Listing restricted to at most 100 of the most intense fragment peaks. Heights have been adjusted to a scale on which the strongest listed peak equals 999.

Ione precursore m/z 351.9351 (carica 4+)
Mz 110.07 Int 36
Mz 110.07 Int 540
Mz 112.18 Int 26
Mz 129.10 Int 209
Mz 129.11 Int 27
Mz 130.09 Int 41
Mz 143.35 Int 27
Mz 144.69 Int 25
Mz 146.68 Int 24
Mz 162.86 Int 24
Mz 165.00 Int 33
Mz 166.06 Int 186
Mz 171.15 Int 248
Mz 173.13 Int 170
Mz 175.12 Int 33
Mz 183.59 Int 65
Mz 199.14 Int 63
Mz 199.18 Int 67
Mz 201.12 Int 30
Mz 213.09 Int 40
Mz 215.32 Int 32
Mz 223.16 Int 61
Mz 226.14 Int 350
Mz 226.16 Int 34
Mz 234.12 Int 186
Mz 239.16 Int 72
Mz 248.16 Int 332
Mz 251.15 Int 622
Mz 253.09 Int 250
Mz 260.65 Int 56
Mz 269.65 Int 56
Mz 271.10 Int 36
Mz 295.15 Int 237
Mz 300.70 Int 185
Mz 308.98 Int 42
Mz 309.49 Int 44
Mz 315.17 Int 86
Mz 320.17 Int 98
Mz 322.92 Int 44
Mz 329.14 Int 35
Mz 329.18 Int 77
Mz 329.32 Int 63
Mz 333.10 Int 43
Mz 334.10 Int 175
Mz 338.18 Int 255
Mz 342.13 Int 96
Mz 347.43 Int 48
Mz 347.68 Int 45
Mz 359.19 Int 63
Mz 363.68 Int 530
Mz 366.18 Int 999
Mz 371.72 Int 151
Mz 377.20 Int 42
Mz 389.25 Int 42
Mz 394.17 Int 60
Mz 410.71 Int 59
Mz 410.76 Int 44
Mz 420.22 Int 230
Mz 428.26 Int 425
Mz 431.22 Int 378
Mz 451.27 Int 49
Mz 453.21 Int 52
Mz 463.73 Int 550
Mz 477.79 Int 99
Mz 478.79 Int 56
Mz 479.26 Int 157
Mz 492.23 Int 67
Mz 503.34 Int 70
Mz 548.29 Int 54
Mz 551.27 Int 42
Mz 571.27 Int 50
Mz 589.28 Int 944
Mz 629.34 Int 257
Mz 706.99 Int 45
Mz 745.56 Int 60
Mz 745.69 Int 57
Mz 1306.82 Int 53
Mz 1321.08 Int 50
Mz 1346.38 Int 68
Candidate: IHDLSLHPDETK [0.99]
Mods: none; Precursor mass error: +4.8 ppm; Explained intensity: 64%; Bond coverage: 10 of 11; Protein match: Aromatase (CYP19A1, P11511); Residues the ladder does not order: T11-K12
Fragment ions: 110.07 -> H immonium | 129.10 -> y1-18 | 130.09 -> y1-17 | 173.13 -> LS-28 internal | 183.59 -> b3^2 | 201.12 -> LS internal | 213.09 -> PD internal | 223.16 -> a2 | 248.16 -> y2 | 251.15 -> b2 | 253.09 -> HD internal | 295.15 -> y5^2 | 309.49 -> y8^3 | 338.18 -> a3 | 342.13 -> PDE internal | 347.43 -> precursor-18^4 | 347.68 -> precursor-17^4 | 359.19 -> y3-18 | 363.68 -> y6^2 | 366.18 -> b3 | 377.20 -> y3 | 420.22 -> y7^2 | 431.22 -> y11^3 | 451.27 -> a4 | 453.21 -> HDLS internal | 463.73 -> y8^2 | 479.26 -> b4 | 492.23 -> y4 | 548.29 -> b5-18 | 571.27 -> y5-18 | 589.28 -> y5

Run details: Species: Homo sapiens. Enzyme used for proteolysis: trypsin. The spectra were recorded with HCD fragmentation.